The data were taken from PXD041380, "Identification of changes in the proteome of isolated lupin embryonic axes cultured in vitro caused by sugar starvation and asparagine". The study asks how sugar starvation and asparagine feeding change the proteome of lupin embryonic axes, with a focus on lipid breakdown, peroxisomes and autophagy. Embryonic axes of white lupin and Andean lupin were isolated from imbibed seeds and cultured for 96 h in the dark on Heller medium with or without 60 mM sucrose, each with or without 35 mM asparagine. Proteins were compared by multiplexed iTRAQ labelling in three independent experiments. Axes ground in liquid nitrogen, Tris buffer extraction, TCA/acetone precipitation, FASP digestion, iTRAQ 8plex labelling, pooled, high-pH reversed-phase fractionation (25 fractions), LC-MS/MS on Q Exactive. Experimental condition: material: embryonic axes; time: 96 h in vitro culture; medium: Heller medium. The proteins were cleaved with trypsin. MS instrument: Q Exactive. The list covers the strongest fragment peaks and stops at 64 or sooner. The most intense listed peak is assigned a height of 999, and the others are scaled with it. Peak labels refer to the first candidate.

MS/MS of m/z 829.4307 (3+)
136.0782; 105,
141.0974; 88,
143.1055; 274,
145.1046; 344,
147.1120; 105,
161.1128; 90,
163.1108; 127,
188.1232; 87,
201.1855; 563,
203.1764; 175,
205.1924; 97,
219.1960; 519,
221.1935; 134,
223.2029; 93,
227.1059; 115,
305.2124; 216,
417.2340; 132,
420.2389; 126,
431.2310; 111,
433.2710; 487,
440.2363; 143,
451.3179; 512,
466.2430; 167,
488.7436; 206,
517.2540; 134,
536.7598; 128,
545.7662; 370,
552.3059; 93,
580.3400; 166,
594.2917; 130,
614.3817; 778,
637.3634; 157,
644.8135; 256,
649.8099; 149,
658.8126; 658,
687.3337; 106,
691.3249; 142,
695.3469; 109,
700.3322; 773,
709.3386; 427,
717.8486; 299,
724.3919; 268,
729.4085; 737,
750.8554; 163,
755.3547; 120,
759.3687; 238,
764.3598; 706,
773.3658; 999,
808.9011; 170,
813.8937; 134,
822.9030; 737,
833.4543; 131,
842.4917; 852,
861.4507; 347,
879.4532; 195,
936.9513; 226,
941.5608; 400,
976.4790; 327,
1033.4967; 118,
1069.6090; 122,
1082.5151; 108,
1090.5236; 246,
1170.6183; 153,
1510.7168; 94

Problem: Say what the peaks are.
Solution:
m/z 451.3179: y1
m/z 614.3817: y2
m/z 729.4085: y3
m/z 842.4917: y4
m/z 941.5608: y5
m/z 433.2710: b1
m/z 580.3400: b2
m/z 637.3634: b3
m/z 724.3919: b4
m/z 861.4507: b5
m/z 431.2310: b5 2+
m/z 976.4790: b6
m/z 488.7436: b6 2+
m/z 1033.4967: b7
m/z 517.2540: b7 2+
m/z 1090.5236: b8
m/z 545.7662: b8 2+
m/z 594.2917: b9 2+
m/z 658.8126: b10 2+
m/z 709.3386: b11 2+
m/z 773.3658: b12 2+
m/z 822.9030: b13 2+
m/z 936.9513: b15 2+
m/z 536.7598: b8-H2O 2+
m/z 649.8099: b10-H2O 2+
m/z 700.3322: b11-H2O 2+
m/z 764.3598: b12-H2O 2+
m/z 813.8937: b13-H2O 2+
m/z 833.4543: a5
m/z 136.0782: imm(Y)
m/z 305.2124: intact tag

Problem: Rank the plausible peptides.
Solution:
* [+304.2054]-QFGSHN[+0.9840]GGPETQVIDYK[+304.2054] (very strong)

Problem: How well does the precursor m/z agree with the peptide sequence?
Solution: Calculated m/z 829.4306 implies an error of +0.2 ppm.